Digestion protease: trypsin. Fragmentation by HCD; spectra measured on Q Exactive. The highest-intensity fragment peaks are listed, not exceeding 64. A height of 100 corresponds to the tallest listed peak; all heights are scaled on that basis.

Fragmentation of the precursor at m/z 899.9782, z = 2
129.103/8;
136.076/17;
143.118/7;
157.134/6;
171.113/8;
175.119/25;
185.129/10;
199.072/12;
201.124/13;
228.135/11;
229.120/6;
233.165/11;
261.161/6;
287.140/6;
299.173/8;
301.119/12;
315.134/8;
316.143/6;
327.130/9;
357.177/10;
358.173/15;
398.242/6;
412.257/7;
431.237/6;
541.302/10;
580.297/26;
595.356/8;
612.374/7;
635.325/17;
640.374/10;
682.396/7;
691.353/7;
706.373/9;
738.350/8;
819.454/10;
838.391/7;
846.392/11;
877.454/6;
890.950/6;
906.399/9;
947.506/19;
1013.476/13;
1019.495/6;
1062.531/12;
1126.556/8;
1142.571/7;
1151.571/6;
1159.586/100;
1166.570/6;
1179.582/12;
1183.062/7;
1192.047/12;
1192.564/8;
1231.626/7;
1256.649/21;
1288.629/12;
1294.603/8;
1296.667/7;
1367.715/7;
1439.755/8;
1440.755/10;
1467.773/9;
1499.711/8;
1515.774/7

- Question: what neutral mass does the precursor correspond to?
  From (m/z − 1.00728) × 2 we get 1797.942 Da.

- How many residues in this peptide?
  Residues: 17.

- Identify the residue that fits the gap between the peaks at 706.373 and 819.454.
  They sit 113.081 apart, and that matches leucine or isoleucine (L/I) (residue mass 113.084).

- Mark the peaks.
  175.12 (y1 +R), 431.24 (y3 +QQ), 635.33 (y5 +GF), 706.37 (y6 +A), 819.45 (y7 +L), 947.51 (y8 +Q), 1062.53 (y9 +N[+0.9840]), 1159.59 (y10 +P), 580.30 (y10++), 1288.63 (y11 +E), 1515.77 (y14 +GGL), 185.13 (b2 +LA), 398.24 (b5 +VGG), 640.37 (b7 +LE), 1142.57 (y10-NH3), 157.13 (a2), 612.37 (a7), 228.14 (internal-AVG), 357.18 (internal-N[+0.9840]QL)

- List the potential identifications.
  LAVGGLEPN[+0.9840]QLAGFQQR, probability 0.95

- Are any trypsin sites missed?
  None were missed.

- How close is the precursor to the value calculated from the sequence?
  Calculated m/z 899.9760 implies an error of +2.5 ppm.